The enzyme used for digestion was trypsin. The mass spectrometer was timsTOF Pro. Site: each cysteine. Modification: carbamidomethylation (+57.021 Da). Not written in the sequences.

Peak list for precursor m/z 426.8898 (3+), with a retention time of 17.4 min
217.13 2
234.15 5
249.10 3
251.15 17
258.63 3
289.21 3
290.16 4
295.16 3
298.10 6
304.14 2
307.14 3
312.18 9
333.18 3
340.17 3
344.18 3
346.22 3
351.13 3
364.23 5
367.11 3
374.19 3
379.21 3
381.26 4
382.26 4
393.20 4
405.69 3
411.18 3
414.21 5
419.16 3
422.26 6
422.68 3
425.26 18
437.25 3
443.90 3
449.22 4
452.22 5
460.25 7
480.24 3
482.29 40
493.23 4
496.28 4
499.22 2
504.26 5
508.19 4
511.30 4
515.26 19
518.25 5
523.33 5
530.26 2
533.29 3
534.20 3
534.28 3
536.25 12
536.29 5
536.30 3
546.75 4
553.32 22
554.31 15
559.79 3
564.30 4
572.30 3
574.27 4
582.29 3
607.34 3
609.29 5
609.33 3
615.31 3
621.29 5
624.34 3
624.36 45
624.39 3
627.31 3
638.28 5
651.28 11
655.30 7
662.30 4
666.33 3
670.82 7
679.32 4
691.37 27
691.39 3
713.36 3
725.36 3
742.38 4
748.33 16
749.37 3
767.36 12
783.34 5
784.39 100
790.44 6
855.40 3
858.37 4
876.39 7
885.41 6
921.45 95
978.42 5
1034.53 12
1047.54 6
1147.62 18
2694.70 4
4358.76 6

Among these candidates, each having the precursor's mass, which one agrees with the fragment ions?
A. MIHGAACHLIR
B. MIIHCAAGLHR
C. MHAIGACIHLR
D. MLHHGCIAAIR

Candidate B, MIIHCAAGLHR.

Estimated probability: 99%
Peak labels: 312.18 y2 | 425.26 y3 | 482.29 y4 | 553.32 y5 | 624.36 y6 | 784.39 y7 | 921.45 y8 | 1034.53 y9 | 1147.62 y10 | 655.30 b5 | 295.16 y2-NH3 | 536.29 y5-NH3 | 607.34 y6-NH3 | 767.36 y7-NH3 | 627.31 a5 | 251.15 internal-IH | 298.10 internal-HC | 364.23 internal-IIH | 379.21 internal-AGLH | 411.18 internal-IHC